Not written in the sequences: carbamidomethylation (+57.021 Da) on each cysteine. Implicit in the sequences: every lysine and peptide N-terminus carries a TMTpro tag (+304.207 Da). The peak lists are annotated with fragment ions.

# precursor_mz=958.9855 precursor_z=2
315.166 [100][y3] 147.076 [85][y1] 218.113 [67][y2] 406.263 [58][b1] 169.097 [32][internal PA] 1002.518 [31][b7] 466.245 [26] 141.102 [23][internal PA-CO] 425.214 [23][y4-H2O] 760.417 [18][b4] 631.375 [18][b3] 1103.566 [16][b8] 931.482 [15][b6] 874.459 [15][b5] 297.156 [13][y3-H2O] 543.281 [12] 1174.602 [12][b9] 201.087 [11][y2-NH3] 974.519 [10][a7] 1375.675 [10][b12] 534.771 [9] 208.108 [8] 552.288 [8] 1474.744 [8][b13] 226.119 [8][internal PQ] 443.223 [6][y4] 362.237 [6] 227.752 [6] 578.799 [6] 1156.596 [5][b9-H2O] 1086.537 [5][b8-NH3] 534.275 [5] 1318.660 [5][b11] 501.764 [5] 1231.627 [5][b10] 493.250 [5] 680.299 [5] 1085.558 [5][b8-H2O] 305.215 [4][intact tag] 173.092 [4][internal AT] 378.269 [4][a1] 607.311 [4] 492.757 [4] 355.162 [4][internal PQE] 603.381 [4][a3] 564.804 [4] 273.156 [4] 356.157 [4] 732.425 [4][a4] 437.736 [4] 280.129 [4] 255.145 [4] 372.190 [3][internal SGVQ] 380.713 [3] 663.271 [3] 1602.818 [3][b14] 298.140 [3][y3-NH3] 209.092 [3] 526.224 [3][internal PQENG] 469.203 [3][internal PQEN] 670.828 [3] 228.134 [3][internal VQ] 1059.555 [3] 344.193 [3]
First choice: TPQENGATAGSGVQPAQ
Estimated confidence: 99%
Lower-ranked matches: none close
Modifications: only the fixed ones | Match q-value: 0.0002 | Organism: Homo sapiens | Neutral mass: 1915.956 Da | Residues whose order the peaks leave open: P2-Q3

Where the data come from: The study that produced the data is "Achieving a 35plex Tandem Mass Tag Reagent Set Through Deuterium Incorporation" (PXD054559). The sample under study is from Homo sapiens. Sample details: material: cells. The sample was digested using trypsin. These are HCD spectra.